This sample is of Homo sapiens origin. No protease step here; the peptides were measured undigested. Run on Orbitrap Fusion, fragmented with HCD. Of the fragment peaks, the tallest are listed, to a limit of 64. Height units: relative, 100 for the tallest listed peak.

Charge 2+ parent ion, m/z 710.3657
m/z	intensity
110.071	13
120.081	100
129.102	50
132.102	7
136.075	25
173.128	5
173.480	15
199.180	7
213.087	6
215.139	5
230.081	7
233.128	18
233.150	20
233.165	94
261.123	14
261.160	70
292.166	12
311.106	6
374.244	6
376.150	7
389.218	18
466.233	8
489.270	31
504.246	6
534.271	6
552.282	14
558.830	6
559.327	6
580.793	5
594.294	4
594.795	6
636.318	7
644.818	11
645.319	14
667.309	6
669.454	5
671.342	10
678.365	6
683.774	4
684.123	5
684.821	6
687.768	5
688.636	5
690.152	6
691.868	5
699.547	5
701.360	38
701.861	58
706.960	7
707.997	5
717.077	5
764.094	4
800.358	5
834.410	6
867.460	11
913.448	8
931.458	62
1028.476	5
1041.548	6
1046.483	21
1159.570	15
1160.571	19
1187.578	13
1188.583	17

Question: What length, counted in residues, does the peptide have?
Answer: Length: 11 residues.

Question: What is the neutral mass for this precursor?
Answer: By the relation M = (m/z − 1.00728) × 2, M is 1418.717 Da.

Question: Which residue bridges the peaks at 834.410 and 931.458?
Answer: The observed gap, 97.048, agrees with the residue mass of proline (P), 97.053.

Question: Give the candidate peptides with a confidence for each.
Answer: FLLDPYKYM[+15.9949]TL
Assignment confidence: near certain

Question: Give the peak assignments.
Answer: 132.102 = y(1), 233.150 = y(2), 671.342 = y(5), 834.410 = y(6), 931.458 = y(7), 466.233 = y(7)++, 1046.483 = y(8), 1159.570 = y(9), 261.160 = b(2), 374.244 = b(3), 489.270 = b(4), 1187.578 = b(9), 594.294 = b(9)++, 644.818 = b(10)++, 215.139 = y(2)-H2O, 867.460 = y(7)-CH4SO, 913.448 = y(7)-H2O, 1028.476 = y(8)-H2O, 233.165 = a(2), 678.365 = p-CH4SO++, 701.360 = p-H2O++, 213.087 = DP internal, 233.128 = PY-CO internal, 261.123 = PY internal, 292.166 = YK internal, 311.106 = YM[+15.9949] internal, 376.150 = DPY internal, 389.218 = PYK internal, 504.246 = DPYK internal, 552.282 = PYKY internal, 120.081 = immonium F, 136.075 = immonium Y, 594.795 = b(9)++ 13C, 645.319 = b(10)++ 13C, 701.861 = p-H2O++ 13C, 1160.571 = y(9) 13C, 1188.583 = b(9) 13C

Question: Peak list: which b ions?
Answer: b2, b3, b4, b9 and b10.

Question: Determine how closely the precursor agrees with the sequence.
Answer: Computed m/z 710.3651, giving +0.9 ppm error.